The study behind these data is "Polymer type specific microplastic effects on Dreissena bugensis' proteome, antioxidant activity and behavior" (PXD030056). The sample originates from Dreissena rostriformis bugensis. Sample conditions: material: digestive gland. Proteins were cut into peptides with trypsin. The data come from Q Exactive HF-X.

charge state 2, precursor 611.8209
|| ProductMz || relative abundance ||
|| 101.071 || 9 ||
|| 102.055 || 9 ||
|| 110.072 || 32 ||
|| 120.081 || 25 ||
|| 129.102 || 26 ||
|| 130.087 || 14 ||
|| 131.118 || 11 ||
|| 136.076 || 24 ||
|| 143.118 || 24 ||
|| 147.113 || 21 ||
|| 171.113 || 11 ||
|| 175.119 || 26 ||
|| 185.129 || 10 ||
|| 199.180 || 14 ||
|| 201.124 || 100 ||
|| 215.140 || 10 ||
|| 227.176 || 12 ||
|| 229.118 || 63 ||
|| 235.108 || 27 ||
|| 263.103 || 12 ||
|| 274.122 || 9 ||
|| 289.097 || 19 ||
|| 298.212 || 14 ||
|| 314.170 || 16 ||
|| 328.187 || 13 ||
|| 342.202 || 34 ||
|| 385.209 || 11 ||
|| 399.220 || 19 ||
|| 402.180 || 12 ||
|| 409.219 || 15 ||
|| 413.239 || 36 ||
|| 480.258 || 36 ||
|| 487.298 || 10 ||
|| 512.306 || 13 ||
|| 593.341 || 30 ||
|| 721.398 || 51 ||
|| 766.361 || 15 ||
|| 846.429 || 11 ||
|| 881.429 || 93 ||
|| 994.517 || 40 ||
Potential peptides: not identified
Neutral mass: 1221.627 Da